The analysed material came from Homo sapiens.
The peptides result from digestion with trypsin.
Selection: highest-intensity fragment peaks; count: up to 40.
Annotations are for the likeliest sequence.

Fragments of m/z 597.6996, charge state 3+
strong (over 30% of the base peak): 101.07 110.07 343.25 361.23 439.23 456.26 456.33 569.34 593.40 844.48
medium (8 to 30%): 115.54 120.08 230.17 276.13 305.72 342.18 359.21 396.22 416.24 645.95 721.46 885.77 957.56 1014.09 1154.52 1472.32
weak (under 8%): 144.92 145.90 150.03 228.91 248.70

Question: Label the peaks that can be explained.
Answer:
359.21 → y3 +PSR
456.26 → y4 +P
569.34 → y5 +I
844.48 → y7 +FQ
957.56 → y8 +I
343.25 → b1 +(tmt)-L
456.33 → b2 +L
593.40 → b3 +H
721.46 → b4 +Q
361.23 → b4 2+
342.18 → y3-NH3
439.23 → y4-NH3
276.13 → internal-FQ
101.07 → immonium Q
110.07 → immonium H
120.08 → immonium F
230.17 → whole tag

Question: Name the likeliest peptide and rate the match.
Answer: (tmt)-LLHQLIFQIPPSR, 0.99

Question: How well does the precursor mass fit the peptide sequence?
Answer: With a calculated m/z of 597.6996, the error comes to 0.0 ppm.

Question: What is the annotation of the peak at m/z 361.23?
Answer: At m/z 361.23: b4 2+, corresponding to the first 4 residues (LLHQ), charge 2+.

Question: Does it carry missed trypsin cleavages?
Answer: No missed cleavages.

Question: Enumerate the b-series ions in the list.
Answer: b1, b2, b3 and b4.